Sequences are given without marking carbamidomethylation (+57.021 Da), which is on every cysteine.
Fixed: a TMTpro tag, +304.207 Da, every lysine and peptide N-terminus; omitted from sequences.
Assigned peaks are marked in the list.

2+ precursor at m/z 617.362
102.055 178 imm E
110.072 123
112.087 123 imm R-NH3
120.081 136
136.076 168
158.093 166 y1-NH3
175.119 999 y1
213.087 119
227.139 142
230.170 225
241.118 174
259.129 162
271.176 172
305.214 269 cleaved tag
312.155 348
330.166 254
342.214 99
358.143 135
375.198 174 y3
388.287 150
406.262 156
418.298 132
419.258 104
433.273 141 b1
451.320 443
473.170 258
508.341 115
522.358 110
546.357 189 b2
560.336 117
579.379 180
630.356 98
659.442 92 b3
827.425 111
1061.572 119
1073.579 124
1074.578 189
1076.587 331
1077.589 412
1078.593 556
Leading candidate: QLLAEAER
Probability correct: 0.95
Calculated mass: 1232.7049 Da
Matched intensity: 28%
Bonds covered: 5 of 7
Order not shown by the fragments: A4-E5, A6-E7

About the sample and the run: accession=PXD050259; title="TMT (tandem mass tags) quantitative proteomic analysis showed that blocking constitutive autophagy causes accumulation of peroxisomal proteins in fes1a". The sample originates from Arabidopsis thaliana. The sample: material: seedlings; medium: MS solid medium. Proteolysis was carried out with trypsin. For these measurements the instrument was Q Exactive HF and fragmentation was done by HCD.